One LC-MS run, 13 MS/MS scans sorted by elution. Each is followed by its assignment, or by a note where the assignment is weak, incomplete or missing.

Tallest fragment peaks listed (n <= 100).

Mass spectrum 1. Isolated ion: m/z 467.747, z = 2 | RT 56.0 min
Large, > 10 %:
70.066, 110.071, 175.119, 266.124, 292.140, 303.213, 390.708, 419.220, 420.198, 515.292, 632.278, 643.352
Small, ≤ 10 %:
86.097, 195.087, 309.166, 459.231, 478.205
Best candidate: PGHQPDKR, 99%
Elemental formula: C39H63N15O12
Interpreted peaks: 175.119 [y(1) +R] | 303.213 [y(2) +K] | 515.292 [y(4) +PD] | 643.352 [y(5) +Q] | 390.708 [y(6)^2 +H] | 419.220 [y(7)^2 +G] | 292.140 [b(3) +PGH] | 420.198 [b(4) +Q] | 632.278 [b(6) +PD] | 459.231 [prec-NH3^2] | 195.087 [internal-GH] | 266.124 [internal-HQ] | 478.205 [internal-HQPD] | 70.066 [P immonium] | 110.071 [H immonium]

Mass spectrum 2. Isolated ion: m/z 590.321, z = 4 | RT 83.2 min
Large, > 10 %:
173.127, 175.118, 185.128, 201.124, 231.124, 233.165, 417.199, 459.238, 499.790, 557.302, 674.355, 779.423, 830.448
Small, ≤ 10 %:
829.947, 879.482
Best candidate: IASITDVTPIPHN(deam)GC(cam)RPPKKR, 85% / something else, 15%
Elemental formula: C102H172N32O30S
Interpreted peaks: 175.118 [y(1) +R] | 499.790 [y(8)^2] | 557.302 [y(9)^2 +N(deam)] | 674.355 [y(11)^2 +PH] | 779.423 [y(13)^2 +PI] | 829.947 [y(14)^2 +T] | 879.482 [y(15)^2 +V] | 185.128 [b(2) +IA] | 173.127 [internal-SI-CO] | 201.124 [internal-SI] | 417.199 [internal-SITD]

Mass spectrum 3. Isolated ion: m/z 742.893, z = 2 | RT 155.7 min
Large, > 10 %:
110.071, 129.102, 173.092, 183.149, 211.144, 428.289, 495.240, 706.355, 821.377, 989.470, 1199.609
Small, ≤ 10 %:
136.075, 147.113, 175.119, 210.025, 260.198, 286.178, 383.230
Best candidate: TALPLPAN(deam)GMTLRE, 90%
Elemental formula: C64H109N17O21S
Interpreted peaks: 706.355 [y(6)] | 821.377 [y(7) +N(deam)] | 989.470 [y(9) +PA] | 495.240 [y(9)^2] | 1199.609 [y(11) +PL] | 173.092 [b(2) +TA] | 286.178 [b(3) +L] | 383.230 [b(4) +P] | 183.149 [internal-LP-CO] | 211.144 [internal-LP]

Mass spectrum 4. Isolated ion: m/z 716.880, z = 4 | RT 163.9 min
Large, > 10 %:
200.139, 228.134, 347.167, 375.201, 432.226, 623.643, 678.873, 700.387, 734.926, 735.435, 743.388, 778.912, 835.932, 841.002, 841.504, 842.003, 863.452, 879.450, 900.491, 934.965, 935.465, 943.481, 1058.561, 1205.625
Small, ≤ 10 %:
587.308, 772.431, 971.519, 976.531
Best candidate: AAGHHLLYLQSNAEYELIDRIHAAR as its M+3 isotope, 90%
Elemental formula: C127H197N39O37
Interpreted peaks: 678.873 [y(11)^2] | 743.388 [y(12)^2 +E] | 778.912 [y(13)^2 +A] | 835.932 [y(14)^2 +N] | 879.450 [y(15)^2 +S] | 943.481 [y(16)^2 +Q] | 587.308 [b(6)] | 700.387 [b(7) +L] | 863.452 [b(8) +Y] | 432.226 [b(8)^2] | 976.531 [b(9) +L] | 934.965 [y(16)-NH3^2] | 935.465 [y(16)-NH3^2 M+1]

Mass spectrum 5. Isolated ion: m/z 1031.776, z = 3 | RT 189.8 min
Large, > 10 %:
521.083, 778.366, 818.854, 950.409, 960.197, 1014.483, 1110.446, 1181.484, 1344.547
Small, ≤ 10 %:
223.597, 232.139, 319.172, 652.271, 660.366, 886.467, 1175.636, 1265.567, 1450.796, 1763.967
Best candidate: PSSNHEWGALADADQGLYAC(cam)GDWC(cam)LSGR, 90%
Elemental formula: C131H189N39O45S2
Interpreted peaks: 232.139 [y(2) +GR] | 319.172 [y(3) +S] | 778.366 [y(6) +WC(cam)L] | 950.409 [y(8) +GD] | 1110.446 [y(9) +C(cam)] | 1181.484 [y(10) +A] | 1344.547 [y(11) +Y] | 652.271 [b(6)] | 1265.567 [b(12)] | 818.854 [b(16)^2]

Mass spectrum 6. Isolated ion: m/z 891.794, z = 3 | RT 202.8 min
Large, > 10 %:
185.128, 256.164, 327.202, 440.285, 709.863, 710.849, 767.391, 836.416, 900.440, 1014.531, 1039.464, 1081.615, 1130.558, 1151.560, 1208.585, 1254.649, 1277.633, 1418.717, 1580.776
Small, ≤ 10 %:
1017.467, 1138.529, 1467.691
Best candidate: DPNQKLAVTWTPIGTDVNFGEITR as its M+1 isotope, 30% / DPNQKLAVTWTPLGTDVNFGEITR as its M+1 isotope, 30% / something else, 40%
I/L variants: identical fragment masses.
Interpreted peaks (best match): 836.416 [y(7)] | 1151.560 [y(10) +TDV] | 1208.585 [y(11) +G] | 1418.717 [y(13) +PI] | 709.863 [y(13)^2] | 767.391 [b(7)] | 1254.649 [b(11)]

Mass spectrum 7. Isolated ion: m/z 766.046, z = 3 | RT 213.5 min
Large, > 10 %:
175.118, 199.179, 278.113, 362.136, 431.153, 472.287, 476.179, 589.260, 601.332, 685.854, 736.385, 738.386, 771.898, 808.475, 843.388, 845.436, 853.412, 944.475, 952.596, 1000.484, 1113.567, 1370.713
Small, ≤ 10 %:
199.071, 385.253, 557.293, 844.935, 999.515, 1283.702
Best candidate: ESYNLFATSGILFN(deam)HESPLR, 50% / ESYNIFATSGILFN(deam)HESPLR, 50%
I/L variants: identical fragment masses.
Interpreted peaks (best match): 175.118 [y(1) +R] | 385.253 [y(3) +PL] | 472.287 [y(4) +S] | 601.332 [y(5) +E] | 738.386 [y(6) +H] | 853.412 [y(7) +N(deam)] | 1000.484 [y(8) +F] | 1113.567 [y(9) +L] | 557.293 [y(9)^2] | 1370.713 [y(12) +SGI] | 685.854 [y(12)^2] | 736.385 [y(13)^2 +T] | 771.898 [y(14)^2 +A] | 845.436 [y(15)^2 +F] | 199.071 [b(2)-H2O] | 362.136 [b(3)-H2O] | 476.179 [b(4)-H2O] | 589.260 [b(5)-H2O] | 278.113 [internal-YN]

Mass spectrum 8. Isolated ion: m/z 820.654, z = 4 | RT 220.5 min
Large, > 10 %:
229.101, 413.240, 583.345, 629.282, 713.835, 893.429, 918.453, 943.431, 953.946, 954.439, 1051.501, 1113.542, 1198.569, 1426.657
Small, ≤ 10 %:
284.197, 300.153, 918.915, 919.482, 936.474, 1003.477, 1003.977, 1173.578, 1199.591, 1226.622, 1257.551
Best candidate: LGLFDEQLEGAVVADSQALYQHPASYYHR as its M+2 isotope, 50% / LGLFDEQLEGAVVADSQALYQ(deam)HPASYYHR as its M+1 isotope, 5% / something else, 45%
The extra dalton could be deamidation or an isotope peak.
Interpreted peaks (best match): 893.429 [y(7)] | 953.946 [y(16)^2] | 1003.477 [y(17)^2 +V] | 284.197 [b(3) +LGL] | 1173.578 [b(11)] | 954.439 [y(16)^2 M+1] | 1003.977 [y(17)^2 M+1]

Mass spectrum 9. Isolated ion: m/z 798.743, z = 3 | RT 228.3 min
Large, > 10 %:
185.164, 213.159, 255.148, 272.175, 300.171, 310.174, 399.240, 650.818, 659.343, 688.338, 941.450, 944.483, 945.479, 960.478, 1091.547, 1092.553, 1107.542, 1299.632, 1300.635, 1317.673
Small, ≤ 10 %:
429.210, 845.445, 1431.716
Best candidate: VIWLEASYNPIFDAHDVLYK as its M+1 isotope, 65% / VIWLEASYNPLFDAHDVLYK as its M+1 isotope, 25%
I/L variants: identical fragment masses.
Interpreted peaks (best match): 310.174 [y(2) +YK] | 845.445 [y(7)] | 960.478 [y(8) +D] | 1107.542 [y(9) +F] | 1317.673 [y(11) +PI] | 659.343 [y(11)^2] | 1431.716 [y(12) +N] | 941.450 [y(16)^2] | 213.159 [b(2) +VI] | 399.240 [b(3) +W] | 1300.635 [y(11)-NH3] | 944.483 [b(8)-H2O] | 185.164 [a(2)] | 272.175 [internal-IW-CO] | 300.171 [internal-IW] | 429.210 [internal-WLE] | 945.479 [b(8)-H2O M+1]

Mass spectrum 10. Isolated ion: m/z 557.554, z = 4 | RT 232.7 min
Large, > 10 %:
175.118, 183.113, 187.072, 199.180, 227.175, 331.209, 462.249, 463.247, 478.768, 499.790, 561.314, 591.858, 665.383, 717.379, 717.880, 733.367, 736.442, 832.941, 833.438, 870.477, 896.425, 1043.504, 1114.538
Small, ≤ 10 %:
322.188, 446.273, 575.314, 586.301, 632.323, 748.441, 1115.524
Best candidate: ILLEHLAALHAFYGDVMGVR as its M+2 isotope, 99%
Elemental formula: C103H161N27O26S
Interpreted peaks: 175.118 [y(1) +R] | 331.209 [y(3) +GV] | 462.249 [y(4) +M] | 561.314 [y(5) +V] | 733.367 [y(7) +GD] | 896.425 [y(8) +Y] | 1043.504 [y(9) +F] | 1114.538 [y(10) +A] | 586.301 [y(16)^3] | 227.175 [b(2) +IL] | 591.858 [b(11)^2] | 665.383 [b(12)^2 +F] | 832.941 [b(15)^2 +YGD] | 632.323 [b(17)^3 +VM] | 199.180 [a(2)] | 322.188 [internal-HLA] | 833.438 [b(15)^2 M+1]

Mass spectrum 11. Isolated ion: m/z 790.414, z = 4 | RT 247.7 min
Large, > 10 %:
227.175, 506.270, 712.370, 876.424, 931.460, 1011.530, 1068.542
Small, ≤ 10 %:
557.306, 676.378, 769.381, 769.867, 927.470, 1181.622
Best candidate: RLVKN(deam)DFMAAFNEVDIILGPTTPNPAWK, 25% / RLVKNDFMAAFN(deam)EVDIILGPTTPNPAWK, 25% / something else, 50%
Positional isomers that this scan does not fully resolve.
Interpreted peaks (best match): 712.370 [y(6)] | 1011.530 [y(9) +PTT] | 506.270 [y(9)^2] | 1068.542 [y(10) +G] | 1181.622 [y(11) +L] | 769.381 [b(13)^2] | 876.424 [b(15)^2 +VD] | 227.175 [internal-II]

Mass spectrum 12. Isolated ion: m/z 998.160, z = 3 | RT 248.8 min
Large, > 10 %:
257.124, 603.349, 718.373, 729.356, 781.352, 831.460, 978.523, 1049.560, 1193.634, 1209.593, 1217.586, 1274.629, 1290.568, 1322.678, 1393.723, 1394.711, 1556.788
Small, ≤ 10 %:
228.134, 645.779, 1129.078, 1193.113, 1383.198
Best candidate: AANYSVEQVKDTQYALC(cam)AFLDESVLR as its M+2 isotope, 90%
Elemental formula: C131H204N34O44S
Interpreted peaks: 603.349 [y(5)] | 718.373 [y(6) +D] | 831.460 [y(7) +L] | 978.523 [y(8) +F] | 1049.560 [y(9) +A] | 1209.593 [y(10) +C(cam)] | 1322.678 [y(11) +L] | 1393.723 [y(12) +A] | 1556.788 [y(13) +Y] | 1193.113 [y(20)^2] | 257.124 [b(3) +AAN] | 228.134 [internal-QV]

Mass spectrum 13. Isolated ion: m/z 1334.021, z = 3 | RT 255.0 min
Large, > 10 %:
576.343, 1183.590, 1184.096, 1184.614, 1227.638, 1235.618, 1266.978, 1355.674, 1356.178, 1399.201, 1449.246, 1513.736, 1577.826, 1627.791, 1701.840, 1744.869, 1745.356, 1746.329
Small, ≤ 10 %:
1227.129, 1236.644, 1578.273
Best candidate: LSPLVSFTEQVSGSLSPAFSDEGAPRLDVPLIQQGEAR as its M+2 isotope, 55% / something else, 45%
Interpreted peaks: 1183.590 [y(22)^2] | 1227.129 [y(23)^2 +S] | 1355.674 [y(26)^2 +GSL] | 1399.201 [y(27)^2 +S] | 1627.791 [y(31)^2] | 1744.869 [y(33)^2 +SF] | 1184.614 [b(11)-NH3] | 1184.096 [y(22)^2 M+1] | 1227.638 [y(23)^2 M+1] | 1356.178 [y(26)^2 M+1] | 1745.356 [y(33)^2 M+1]

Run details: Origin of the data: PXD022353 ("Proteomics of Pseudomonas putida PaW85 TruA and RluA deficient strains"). Sampled organism(s): Pseudomonas putida KT2440. Recorded for this sample: strain: PaW85 (KT2440 isogenic); material: whole cells; genotype: truA deletion; medium: M9 glucose + casamino acids; time: mid-log phase. Protein cleavage by trypsin. Data were collected on LTQ Orbitrap XL.